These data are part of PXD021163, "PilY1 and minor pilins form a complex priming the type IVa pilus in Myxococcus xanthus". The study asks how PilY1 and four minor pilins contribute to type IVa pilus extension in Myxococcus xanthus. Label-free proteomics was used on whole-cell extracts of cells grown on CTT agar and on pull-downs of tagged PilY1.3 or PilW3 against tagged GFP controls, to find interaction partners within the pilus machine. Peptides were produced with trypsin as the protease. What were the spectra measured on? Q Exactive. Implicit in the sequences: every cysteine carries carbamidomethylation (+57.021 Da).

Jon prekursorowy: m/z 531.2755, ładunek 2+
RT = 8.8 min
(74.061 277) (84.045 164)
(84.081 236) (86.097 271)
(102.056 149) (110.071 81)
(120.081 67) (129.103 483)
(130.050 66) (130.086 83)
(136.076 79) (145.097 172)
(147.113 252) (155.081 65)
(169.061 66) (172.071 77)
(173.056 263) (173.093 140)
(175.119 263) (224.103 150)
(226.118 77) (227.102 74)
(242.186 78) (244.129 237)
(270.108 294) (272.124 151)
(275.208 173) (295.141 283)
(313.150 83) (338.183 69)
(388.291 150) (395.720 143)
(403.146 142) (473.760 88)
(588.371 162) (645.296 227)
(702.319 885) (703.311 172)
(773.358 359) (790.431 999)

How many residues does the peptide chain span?
10 residues.

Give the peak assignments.
- y1+ +K, 147.11
- y2+ +K, 275.21
- y3+ +L, 388.29
- y5+ +AE, 588.37
- y7+ +SD, 790.43
- y7++, 395.72
- y9++ +GV, 473.76
- b2+ +DG, 173.06
- b3+ +V, 272.12
- y1-H2O+, 129.10
- y1-NH3+, 130.09
- a3+, 244.13
- int(SDAE), 403.15
- imm E-H2O, 84.05
- imm K-NH3, 84.08
- imm L/I, 86.10
- imm E, 102.06

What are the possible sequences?
DGVSDAELKK
Certainty: very high
Alternatives: none close